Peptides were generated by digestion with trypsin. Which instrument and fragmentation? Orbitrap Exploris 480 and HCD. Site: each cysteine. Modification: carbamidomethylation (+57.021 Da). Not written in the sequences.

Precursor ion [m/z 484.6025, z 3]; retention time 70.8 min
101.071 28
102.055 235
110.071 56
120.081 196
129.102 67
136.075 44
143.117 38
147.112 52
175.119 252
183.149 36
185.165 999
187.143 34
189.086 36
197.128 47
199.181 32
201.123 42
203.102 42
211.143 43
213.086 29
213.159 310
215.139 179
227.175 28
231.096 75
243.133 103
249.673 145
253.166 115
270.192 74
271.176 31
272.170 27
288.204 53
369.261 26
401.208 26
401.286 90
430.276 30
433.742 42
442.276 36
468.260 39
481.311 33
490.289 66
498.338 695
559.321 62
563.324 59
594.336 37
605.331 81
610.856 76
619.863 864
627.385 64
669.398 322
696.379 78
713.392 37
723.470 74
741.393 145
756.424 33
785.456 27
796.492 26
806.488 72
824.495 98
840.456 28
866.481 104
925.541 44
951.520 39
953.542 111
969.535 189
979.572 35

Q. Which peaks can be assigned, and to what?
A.
- y1 +R, 175.119
- y4 +IAA, 430.276
- y5 +E, 559.321
- y6 +H, 696.379
- y8 +GL, 866.481
- y8++, 433.742
- y9 +I, 979.572
- y9++, 490.289
- y11++ +TE, 605.331
- b2 +LE, 243.133
- b7, 756.424
- a2, 215.139
- immonium E, 102.055
- immonium H, 110.071

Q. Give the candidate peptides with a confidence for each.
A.
1) LETEIGLHEIAAR, probability 0.99
Probably co-isolated: LVIRPSGTEPLIR (3+, m/z 484.30): b2 213.159, y2 288.204, y3 401.286, y4 498.338, y5 627.385, y7 785.456, b8 824.495, b9 953.542, y9 969.535